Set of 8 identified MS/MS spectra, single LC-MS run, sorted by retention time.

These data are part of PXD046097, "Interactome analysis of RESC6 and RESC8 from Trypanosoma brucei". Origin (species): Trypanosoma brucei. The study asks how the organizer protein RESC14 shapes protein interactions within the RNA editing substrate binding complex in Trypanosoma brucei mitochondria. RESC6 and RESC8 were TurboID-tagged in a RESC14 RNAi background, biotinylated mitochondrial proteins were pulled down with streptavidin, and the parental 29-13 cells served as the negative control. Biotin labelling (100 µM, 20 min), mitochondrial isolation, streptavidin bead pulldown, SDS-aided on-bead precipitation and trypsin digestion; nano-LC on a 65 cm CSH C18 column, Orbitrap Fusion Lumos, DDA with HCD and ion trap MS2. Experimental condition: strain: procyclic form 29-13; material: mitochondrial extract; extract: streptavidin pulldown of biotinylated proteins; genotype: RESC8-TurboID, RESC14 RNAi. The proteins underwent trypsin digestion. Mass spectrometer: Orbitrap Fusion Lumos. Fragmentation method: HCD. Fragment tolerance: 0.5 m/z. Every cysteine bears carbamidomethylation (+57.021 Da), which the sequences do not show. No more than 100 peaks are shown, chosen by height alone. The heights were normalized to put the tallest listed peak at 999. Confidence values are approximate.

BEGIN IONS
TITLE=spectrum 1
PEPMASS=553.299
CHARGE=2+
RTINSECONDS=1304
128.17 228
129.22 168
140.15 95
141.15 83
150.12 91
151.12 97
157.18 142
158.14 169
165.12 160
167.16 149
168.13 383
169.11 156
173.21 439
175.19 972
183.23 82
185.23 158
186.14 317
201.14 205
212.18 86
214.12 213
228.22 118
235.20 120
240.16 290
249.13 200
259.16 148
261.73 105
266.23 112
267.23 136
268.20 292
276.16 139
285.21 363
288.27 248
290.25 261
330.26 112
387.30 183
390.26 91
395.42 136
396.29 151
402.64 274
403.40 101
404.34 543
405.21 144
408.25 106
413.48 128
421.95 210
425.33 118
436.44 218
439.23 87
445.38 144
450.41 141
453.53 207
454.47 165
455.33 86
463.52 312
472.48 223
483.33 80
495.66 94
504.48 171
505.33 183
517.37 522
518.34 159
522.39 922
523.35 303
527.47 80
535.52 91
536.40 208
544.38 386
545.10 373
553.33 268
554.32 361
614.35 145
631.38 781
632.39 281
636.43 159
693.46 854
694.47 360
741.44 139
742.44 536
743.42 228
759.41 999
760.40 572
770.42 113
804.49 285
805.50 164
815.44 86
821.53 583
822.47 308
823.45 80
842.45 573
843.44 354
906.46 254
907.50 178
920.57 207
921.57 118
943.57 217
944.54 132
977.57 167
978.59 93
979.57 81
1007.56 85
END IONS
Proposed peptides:
- QGVQGNPHLR: near certain
Modifications: none
Matched intensity: 35%
Assigned peaks:
mz,ion
175.19,y_1
288.27,y_2
425.33,y_3
522.39,y_4
636.43,y_5
693.46,y_6
821.53,y_7
920.57,y_8
977.57,y_9
186.14,b_2
285.21,b_3
157.18,y_1-H2O
505.33,y_4-NH3
804.49,y_7-NH3
168.13,b_2-H2O
267.23,b_3-H2O
268.20,b_3-NH3
396.29,b_4-NH3
158.14,a_2 or y_1-NH3
544.38,parent-H2O++
523.35,y_4 iso1
694.47,y_6 iso1
805.50,y_7-NH3 iso1
822.47,y_7 iso1
921.57,y_8 iso1
978.59,y_9 iso1

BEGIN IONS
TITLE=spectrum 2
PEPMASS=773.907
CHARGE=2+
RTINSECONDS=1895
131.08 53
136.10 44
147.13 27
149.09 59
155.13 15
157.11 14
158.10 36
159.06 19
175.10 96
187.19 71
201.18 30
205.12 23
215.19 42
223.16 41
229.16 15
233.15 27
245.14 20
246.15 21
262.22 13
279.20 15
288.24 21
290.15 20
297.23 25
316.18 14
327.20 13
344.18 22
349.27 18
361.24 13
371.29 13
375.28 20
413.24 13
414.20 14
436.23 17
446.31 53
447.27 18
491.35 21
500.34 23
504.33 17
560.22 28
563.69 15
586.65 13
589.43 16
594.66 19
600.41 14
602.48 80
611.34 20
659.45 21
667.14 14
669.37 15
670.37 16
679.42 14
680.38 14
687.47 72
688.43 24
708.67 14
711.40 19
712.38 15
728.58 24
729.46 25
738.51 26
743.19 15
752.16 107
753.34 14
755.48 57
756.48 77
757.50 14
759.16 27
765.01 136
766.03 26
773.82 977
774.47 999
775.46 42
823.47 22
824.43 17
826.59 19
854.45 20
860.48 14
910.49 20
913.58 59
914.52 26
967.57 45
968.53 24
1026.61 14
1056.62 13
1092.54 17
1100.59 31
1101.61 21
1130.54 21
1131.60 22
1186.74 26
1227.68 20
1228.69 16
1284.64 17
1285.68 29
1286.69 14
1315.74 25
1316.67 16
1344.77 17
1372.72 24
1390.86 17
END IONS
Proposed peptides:
- TLECISRPVSAASR: near certain
Modifications: only the fixed ones
Matched intensity: 18%
Assigned peaks:
mz,ion
175.10,y_1
262.22,y_2
491.35,y_5
687.47,y_7
602.48,y_11++
667.14,y_12++
215.19,b_2
344.18,b_3
504.33,b_4
860.48,b_7
1056.62,b_9
1285.68,b_12
1372.72,b_13
157.11,y_1-H2O
158.10,y_1-NH3
245.14,y_2-NH3
669.37,y_7-H2O
670.37,y_7-NH3
1026.61,y_10-NH3
187.19,a_2
765.01,parent-H2O++
688.43,y_7 iso1
1286.69,b_12 iso1

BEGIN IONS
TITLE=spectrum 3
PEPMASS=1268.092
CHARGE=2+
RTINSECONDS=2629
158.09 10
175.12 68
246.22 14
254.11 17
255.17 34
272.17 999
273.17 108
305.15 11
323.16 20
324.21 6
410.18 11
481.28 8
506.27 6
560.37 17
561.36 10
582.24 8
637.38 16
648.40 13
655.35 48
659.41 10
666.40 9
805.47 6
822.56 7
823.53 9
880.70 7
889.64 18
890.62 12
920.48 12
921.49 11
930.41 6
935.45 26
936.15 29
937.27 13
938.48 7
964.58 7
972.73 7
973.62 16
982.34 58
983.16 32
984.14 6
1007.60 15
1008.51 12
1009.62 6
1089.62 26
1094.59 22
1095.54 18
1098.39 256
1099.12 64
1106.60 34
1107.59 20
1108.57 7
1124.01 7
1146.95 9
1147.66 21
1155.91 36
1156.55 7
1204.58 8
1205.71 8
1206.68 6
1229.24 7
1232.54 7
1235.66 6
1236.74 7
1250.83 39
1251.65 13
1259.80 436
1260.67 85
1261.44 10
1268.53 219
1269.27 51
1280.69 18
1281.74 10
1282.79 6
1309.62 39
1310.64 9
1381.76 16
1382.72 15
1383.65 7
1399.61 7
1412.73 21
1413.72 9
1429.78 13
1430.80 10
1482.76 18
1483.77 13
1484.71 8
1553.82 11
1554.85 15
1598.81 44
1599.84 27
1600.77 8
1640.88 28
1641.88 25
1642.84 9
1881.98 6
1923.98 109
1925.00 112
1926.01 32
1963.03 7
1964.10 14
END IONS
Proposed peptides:
- QPDPIDRDVTYEPSGVESYDPR: very likely
Modifications: none
Matched intensity: 41%
Assigned peaks:
mz,ion
175.12,y_1
272.17,y_2
1106.60,y_10
1598.81,y_14
935.45,y_16++
1098.39,y_19++
1155.91,y_20++
255.17,y_2-NH3
323.16,b_3-H2O
1412.73,b_12-NH3
1107.59,y_10 iso1
1413.72,b_12-NH3 iso1
1599.84,y_14 iso1

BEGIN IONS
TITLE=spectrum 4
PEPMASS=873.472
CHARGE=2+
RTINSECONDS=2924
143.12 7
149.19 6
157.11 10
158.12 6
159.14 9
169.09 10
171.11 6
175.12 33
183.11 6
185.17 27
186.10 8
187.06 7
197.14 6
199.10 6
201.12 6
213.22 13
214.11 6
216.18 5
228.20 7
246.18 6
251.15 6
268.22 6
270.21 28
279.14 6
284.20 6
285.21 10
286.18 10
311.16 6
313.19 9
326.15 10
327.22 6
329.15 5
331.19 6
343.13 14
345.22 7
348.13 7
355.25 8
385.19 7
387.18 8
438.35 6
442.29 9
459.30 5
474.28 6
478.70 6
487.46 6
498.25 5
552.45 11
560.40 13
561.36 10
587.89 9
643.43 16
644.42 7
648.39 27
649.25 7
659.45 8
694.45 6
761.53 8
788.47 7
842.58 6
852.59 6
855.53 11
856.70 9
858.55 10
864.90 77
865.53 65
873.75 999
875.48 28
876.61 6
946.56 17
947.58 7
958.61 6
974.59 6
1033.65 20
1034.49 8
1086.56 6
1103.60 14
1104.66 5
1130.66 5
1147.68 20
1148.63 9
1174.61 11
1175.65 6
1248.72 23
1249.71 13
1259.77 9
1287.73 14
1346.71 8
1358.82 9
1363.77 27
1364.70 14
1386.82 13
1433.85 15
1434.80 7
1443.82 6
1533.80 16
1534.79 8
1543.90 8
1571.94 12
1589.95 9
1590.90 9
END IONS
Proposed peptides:
- RGVPSYQSVEAIVGQR: near certain
Modifications: none
Matched intensity: 21%
Assigned peaks:
mz,ion
175.12,y_1
459.30,y_4
643.43,y_6
958.61,y_9
1249.71,y_11
1433.85,y_13
1589.95,y_15
313.19,b_3
788.47,b_7
875.48,b_8
438.35,b_8++
974.59,b_9
1103.60,b_10
552.45,b_10++
1174.61,b_11
587.89,b_11++
1287.73,b_12
1386.82,b_13
1443.82,b_14
1571.94,b_15
157.11,y_1-H2O
442.29,y_4-NH3
197.14,b_2-NH3
858.55,b_8-NH3
946.56,a_9
1259.77,a_12
1358.82,a_13
1543.90,a_15
864.90,parent-H2O++
644.42,y_6 iso1
876.61,b_8 iso1
1104.66,b_10 iso1
1175.65,b_11 iso1
1434.80,y_13 iso1
1590.90,y_15 iso1

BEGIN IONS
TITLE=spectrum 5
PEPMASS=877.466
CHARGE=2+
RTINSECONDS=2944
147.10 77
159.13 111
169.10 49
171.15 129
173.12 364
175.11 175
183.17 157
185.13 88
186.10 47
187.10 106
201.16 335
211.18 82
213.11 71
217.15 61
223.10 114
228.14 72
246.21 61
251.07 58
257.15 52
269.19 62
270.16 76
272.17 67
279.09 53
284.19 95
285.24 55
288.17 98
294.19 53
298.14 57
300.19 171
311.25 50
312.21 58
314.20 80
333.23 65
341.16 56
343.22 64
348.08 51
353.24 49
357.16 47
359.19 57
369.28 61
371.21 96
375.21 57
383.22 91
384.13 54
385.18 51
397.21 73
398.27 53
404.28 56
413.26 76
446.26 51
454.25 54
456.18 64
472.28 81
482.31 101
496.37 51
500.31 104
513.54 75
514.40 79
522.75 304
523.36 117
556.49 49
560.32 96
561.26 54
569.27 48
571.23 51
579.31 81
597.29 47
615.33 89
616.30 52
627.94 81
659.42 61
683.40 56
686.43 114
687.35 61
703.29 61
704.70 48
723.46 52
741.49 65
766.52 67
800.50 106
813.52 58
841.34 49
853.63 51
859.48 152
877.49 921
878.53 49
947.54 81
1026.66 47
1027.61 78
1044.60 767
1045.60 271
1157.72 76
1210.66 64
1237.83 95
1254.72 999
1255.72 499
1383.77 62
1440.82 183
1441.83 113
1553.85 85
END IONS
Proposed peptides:
- TVLGEPLPFNATTTHR: near certain
Modifications: none
Matched intensity: 53%
Assigned peaks:
mz,ion
175.11,y_1
312.21,y_2
413.26,y_3
514.40,y_4
615.33,y_5
686.43,y_6
800.50,y_7
947.54,y_8
1044.60,y_9
522.75,y_9++
1157.72,y_10
1254.72,y_11
627.94,y_11++
1383.77,y_12
1440.82,y_13
1553.85,y_14
201.16,b_2
314.20,b_3
371.21,b_4
500.31,b_5
294.19,y_2-H2O
496.37,y_4-H2O
1026.66,y_9-H2O
1027.61,y_9-NH3
183.17,b_2-H2O
353.24,b_4-H2O
482.31,b_5-H2O
173.12,a_2
343.22,a_4
472.28,a_5
579.31,b_6-H2O or y_10++
687.35,y_6 iso1
1045.60,y_9 iso1
1255.72,y_11 iso1
1441.83,y_13 iso1

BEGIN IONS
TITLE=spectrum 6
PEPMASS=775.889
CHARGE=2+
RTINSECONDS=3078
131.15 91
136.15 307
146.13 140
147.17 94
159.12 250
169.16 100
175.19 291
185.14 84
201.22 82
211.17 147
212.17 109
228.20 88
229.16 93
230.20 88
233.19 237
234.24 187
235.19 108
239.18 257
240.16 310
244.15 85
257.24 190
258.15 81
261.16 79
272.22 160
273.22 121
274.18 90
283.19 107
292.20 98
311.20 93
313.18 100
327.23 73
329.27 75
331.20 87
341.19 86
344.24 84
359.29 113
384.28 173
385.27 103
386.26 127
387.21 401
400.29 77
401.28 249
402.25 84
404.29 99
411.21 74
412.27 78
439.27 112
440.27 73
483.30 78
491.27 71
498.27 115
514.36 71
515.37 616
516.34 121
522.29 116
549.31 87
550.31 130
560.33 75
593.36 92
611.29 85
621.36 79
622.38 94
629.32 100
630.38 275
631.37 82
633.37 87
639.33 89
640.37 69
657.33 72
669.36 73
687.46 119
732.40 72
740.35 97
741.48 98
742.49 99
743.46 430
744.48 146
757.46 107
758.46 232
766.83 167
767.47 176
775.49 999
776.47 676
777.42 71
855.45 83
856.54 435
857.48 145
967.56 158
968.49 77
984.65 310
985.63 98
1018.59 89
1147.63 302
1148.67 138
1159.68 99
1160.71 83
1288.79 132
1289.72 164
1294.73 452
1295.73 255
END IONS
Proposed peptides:
- QQFYQLLDNPER: near certain
Modifications: none
Matched intensity: 45%
Assigned peaks:
mz,ion
175.19,y_1
401.28,y_3
515.37,y_4
630.38,y_5
743.46,y_6
856.54,y_7
984.65,y_8
1147.63,y_9
1294.73,y_10
257.24,b_2
404.29,b_3
384.28,y_3-NH3
498.27,y_4-NH3
967.56,y_8-NH3
239.18,b_2-H2O
240.16,b_2-NH3
386.26,b_3-H2O
387.21,b_3-NH3
549.31,b_4-H2O
550.31,b_4-NH3
1018.59,b_8-H2O
229.16,a_2
136.15,immonium Y
402.25,y_3 iso1
516.34,y_4 iso1
631.37,y_5 iso1
744.48,y_6 iso1
857.48,y_7 iso1
968.49,y_8-NH3 iso1
985.63,y_8 iso1
1148.67,y_9 iso1
1295.73,y_10 iso1

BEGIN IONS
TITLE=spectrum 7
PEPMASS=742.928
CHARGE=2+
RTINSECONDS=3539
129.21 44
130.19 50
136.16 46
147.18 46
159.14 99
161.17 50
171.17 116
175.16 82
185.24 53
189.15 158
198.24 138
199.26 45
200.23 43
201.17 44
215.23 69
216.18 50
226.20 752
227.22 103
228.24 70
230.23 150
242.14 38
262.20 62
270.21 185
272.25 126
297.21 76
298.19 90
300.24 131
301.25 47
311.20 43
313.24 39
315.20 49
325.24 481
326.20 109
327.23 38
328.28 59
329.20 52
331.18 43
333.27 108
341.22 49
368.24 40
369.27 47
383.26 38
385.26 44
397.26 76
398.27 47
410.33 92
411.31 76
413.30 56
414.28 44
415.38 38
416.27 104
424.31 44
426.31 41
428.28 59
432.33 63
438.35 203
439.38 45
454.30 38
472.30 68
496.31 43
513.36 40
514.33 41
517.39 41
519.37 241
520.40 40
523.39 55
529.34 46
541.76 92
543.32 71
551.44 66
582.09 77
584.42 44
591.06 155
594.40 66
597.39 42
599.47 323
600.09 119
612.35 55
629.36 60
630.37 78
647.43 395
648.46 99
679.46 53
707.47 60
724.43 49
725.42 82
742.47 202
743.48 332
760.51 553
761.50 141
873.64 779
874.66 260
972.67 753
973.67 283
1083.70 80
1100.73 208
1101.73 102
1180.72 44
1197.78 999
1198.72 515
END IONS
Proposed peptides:
- TSVPQVLLQSVASR: near certain
Modifications: none
Matched intensity: 56%
Assigned peaks:
mz,ion
175.16,y_1
262.20,y_2
333.27,y_3
432.33,y_4
519.37,y_5
647.43,y_6
760.51,y_7
873.64,y_8
972.67,y_9
1100.73,y_10
1197.78,y_11
599.47,y_11++
189.15,b_2
385.26,b_4
513.36,b_5
612.35,b_6
725.42,b_7
315.20,y_3-H2O
629.36,y_6-H2O
630.37,y_6-NH3
1083.70,y_10-NH3
1180.72,y_11-NH3
171.17,b_2-H2O
270.21,b_3-H2O
496.31,b_5-NH3
594.40,b_6-H2O
707.47,b_7-H2O
161.17,a_2
584.42,a_6
520.40,y_5 iso1
648.46,y_6 iso1
761.50,y_7 iso1
874.66,y_8 iso1
973.67,y_9 iso1
1101.73,y_10 iso1
1198.72,y_11 iso1

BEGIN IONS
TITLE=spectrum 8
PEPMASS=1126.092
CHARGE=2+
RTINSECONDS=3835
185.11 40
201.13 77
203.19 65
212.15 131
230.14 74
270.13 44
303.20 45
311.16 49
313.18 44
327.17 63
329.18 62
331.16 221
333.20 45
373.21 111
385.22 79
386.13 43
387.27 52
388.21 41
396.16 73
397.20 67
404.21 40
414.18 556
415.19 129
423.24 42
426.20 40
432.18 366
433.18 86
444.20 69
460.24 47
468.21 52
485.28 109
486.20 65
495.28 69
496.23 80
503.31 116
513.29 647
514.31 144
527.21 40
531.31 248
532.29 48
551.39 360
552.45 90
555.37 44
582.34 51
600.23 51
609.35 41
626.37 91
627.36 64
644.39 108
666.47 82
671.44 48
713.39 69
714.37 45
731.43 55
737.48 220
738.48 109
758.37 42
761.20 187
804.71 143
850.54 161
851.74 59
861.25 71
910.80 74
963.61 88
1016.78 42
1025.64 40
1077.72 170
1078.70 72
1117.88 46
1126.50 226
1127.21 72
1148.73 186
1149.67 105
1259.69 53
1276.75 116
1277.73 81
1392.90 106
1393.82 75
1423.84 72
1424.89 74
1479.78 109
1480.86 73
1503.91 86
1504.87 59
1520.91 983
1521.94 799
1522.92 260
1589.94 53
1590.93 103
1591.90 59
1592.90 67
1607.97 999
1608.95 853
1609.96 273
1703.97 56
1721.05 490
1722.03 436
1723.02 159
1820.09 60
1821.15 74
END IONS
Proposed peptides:
- SDQTVISPFQANLIADTFRK: near certain
Modifications: none
Matched intensity: 73%
Assigned peaks:
mz,ion
551.39,y_4
666.47,y_5
737.48,y_6
850.54,y_7
963.61,y_8
1077.72,y_9
1148.73,y_10
1276.75,y_11
1423.84,y_12
1520.91,y_13
761.20,y_13++
1607.97,y_14
804.71,y_14++
1721.05,y_15
861.25,y_15++
1820.09,y_16
910.80,y_16++
203.19,b_2
331.16,b_3
432.18,b_4
531.31,b_5
644.39,b_6
731.43,b_7
1259.69,y_11-NH3
1503.91,y_13-NH3
1589.94,y_14-H2O
1590.93,y_14-NH3
1703.97,y_15-NH3
185.11,b_2-H2O
313.18,b_3-H2O
414.18,b_4-H2O
513.29,b_5-H2O
626.37,b_6-H2O
713.39,b_7-H2O
404.21,a_4
503.31,a_5
433.18,b_4 iso1
532.29,b_5 iso1
552.45,y_4 iso1
738.48,y_6 iso1
851.74,y_7 iso1
1078.70,y_9 iso1
1149.67,y_10 iso1
1277.73,y_11 iso1
1424.89,y_12 iso1
1504.87,y_13-NH3 iso1
1521.94,y_13 iso1
1591.90,y_14-NH3 iso1
1608.95,y_14 iso1
1722.03,y_15 iso1
1821.15,y_16 iso1